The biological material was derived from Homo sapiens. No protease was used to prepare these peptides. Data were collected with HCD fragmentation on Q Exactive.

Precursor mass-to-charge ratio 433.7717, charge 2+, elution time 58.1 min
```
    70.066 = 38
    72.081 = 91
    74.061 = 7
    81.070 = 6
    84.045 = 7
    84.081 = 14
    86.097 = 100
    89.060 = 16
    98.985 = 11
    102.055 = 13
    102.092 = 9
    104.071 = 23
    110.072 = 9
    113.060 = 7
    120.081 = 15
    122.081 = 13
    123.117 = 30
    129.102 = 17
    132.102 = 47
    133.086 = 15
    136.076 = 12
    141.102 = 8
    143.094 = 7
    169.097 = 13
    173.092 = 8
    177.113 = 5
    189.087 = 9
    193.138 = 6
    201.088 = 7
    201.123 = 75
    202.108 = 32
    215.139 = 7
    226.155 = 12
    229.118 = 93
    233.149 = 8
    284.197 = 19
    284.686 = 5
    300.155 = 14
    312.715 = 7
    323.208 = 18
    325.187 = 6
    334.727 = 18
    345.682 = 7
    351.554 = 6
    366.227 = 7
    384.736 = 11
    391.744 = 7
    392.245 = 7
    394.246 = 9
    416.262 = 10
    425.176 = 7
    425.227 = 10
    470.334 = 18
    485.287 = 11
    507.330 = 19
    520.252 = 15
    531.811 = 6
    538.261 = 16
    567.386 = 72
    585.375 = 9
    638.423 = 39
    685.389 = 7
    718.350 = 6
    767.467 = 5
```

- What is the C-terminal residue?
  That is leucine or isoleucine (L/I).

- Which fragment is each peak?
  [(70.066, "immonium P"), (72.081, "immonium V"), (84.045, "immonium E-H2O"), (84.081, "immonium K-NH3"), (86.097, "immonium L/I"), (102.055, "immonium E"), (132.102, "y_1"), (141.102, "int(AP-CO)"), (169.097, "int(AP)"), (173.092, "int(EA-CO)"), (201.088, "int(EA)"), (201.123, "a_2"), (226.155, "int(PK)"), (229.118, "b_2"), (284.197, "y_5++"), (300.155, "b_3"), (323.208, "int(PPK)"), (394.246, "int(APPK)"), (470.334, "y_4"), (567.386, "y_5"), (638.423, "y_6"), (767.467, "y_7")]

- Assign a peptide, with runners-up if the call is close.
  VEAPPKIL
How sure: 99%